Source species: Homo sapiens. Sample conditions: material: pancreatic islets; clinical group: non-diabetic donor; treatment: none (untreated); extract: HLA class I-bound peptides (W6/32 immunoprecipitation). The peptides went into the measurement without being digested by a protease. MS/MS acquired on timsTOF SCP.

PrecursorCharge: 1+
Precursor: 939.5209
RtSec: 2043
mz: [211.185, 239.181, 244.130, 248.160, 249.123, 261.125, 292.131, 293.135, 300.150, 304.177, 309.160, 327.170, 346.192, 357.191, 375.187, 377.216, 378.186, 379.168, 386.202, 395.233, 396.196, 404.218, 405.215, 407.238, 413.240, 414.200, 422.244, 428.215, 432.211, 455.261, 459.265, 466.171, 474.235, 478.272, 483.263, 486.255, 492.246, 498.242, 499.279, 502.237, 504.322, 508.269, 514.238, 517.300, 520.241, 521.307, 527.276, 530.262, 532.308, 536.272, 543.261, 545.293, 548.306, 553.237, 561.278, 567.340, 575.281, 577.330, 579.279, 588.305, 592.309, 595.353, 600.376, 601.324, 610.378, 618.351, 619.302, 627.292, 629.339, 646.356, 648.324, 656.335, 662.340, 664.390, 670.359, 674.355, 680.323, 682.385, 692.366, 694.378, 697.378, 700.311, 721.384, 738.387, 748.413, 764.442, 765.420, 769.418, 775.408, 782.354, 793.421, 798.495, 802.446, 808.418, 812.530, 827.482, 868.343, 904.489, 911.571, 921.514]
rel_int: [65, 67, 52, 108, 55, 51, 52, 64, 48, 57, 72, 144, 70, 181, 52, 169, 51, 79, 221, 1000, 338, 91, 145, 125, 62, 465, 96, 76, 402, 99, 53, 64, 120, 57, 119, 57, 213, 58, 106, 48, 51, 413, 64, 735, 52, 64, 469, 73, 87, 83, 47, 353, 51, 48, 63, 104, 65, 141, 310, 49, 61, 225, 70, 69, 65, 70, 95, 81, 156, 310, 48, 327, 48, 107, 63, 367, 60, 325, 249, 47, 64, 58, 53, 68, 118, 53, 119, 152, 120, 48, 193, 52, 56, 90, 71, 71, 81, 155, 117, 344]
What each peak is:
* 248.16 = y2 +TK
* 395.23 = y3 +F
* 595.35 = y5 +SI
* 682.39 = y6 +S
* 769.42 = y7 +S
* 432.21 = b5
* 545.29 = b6 +I
* 692.37 = b7 +F
* 793.42 = b8 +T
* 377.22 = y3-18
* 577.33 = y5-18
* 327.17 = b4-18
* 414.20 = b5-18
* 527.28 = b6-18
* 674.36 = b7-18
* 775.41 = b8-18
* 404.22 = a5
* 517.30 = a6
* 765.42 = a8
* 921.51 = parent-18
* 375.19 = int. LSSS
Likeliest peptide: GLSSSIFTK 99%
Modified residues: none; Elemental formula: C42H70N10O14; Theoretical neutral mass: 938.5073 Da; Matched intensity: 45%; Bonds covered: 7 of 8; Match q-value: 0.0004; Source protein: Alpha-aminoadipic semialdehyde dehydrogenase (ALDH7A1, P49419); Protein positions: 454-462; Stretches of unproven order: G1-L2